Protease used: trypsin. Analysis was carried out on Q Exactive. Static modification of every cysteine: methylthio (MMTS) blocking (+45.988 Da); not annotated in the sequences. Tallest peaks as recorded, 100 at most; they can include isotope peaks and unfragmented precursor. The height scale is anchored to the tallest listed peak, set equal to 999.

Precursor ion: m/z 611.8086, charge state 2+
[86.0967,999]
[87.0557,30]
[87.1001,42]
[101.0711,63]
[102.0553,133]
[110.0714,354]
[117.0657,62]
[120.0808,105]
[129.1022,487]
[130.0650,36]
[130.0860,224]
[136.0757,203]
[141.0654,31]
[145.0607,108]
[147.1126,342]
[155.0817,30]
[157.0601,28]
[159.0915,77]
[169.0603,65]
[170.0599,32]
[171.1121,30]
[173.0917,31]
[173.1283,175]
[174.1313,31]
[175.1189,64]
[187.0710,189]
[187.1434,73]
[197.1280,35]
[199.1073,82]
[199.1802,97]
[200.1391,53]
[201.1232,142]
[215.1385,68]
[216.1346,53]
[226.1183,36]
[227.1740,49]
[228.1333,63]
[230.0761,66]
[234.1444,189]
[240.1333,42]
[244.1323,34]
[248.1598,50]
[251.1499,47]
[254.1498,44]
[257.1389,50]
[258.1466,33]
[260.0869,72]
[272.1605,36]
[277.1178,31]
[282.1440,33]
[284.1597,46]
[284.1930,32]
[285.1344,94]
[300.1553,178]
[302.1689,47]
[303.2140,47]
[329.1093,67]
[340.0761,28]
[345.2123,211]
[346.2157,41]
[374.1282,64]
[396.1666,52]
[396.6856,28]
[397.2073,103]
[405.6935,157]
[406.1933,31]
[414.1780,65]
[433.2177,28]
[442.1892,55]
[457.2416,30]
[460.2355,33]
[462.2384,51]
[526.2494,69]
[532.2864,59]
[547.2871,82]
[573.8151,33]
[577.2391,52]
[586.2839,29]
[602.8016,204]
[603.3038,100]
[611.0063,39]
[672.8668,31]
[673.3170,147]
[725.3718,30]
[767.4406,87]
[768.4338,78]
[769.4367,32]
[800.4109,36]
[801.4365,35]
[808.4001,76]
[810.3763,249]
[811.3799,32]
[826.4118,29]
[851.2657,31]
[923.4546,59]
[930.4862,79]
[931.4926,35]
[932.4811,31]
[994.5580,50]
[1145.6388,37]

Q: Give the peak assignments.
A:
imm(L/I)	86.0967
y1-H2O	129.1022
imm(H)	110.0714
y1	147.1126
y6	810.3763
y1-NH3	130.0860
p-H2O++	602.8016
imm(Y)	136.0757
y2	234.1444
b2	187.0710
b3	300.1553
y6++	405.6935
y5	673.3170
a1	102.0553
imm(F)	120.0808
y3	397.2073
p-H2O++ isotope	603.3038
int(LI-CO)	199.1802
int(HF)	285.1344
y9++	547.2871
b7-H2O	808.4001
y4	526.2494
b2-H2O	169.0603
int(HFE)	414.1780
y7	923.4546
b5-H2O	532.2864
y2-H2O	216.1346
int(HFE-H2O)	396.1666
int(HFEY)	577.2391
y7++	462.2384
int(HF-CO)	257.1389
int(LI)	227.1740
int(IH)	251.1499
imm(L/I) isotope	87.1001
a3	272.1605
b3-H2O	282.1440
y6 isotope	811.3799
int(FE)	277.1178
y6++ isotope	406.1933
int(GL)	171.1121
b7	826.4118
y6-H2O++	396.6856

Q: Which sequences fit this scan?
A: EGLIHFEYSK, probability 99%
Likely also present: SGDNITVTIENVKDPTK (3+), giving b2 145.0607, y2 248.1598, b3 260.0869, y3 345.2123, b4 374.1282, y8 930.4862